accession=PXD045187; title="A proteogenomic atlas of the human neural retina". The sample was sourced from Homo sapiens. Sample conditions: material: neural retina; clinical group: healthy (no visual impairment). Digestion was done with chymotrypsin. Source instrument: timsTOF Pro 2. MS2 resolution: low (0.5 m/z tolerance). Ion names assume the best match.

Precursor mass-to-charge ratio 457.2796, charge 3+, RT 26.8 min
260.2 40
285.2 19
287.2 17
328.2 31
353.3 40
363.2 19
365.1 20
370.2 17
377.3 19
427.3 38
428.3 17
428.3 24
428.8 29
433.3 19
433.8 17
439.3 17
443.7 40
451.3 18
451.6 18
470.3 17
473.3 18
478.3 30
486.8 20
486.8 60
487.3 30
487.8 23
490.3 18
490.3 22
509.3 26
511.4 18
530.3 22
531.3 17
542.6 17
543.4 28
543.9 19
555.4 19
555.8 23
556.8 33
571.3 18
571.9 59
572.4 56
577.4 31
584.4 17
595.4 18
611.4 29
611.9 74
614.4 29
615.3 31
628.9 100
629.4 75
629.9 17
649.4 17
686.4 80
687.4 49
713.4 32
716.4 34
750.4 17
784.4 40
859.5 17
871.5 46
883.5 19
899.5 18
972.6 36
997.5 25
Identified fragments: {"260.2": "y2", "490.3": "y4", "686.4": "y6", "871.5": "y8", "972.6": "y9", "486.8": "y9(2+)", "543.4": "y10(2+)", "571.9": "y11(2+)", "628.9": "y12(2+)", "285.2": "b3", "555.8": "b11(2+)", "473.3": "y4-NH3", "571.3": "y5-H2O", "451.3": "prec-H2O(3+)"}
Top candidate: LNGLTGKPVMVKL (confident, 99%)
Chemical formula: C62H112N16O16S
Monoisotopic mass: 1368.8163 Da
Neutral mass: 1368.817 Da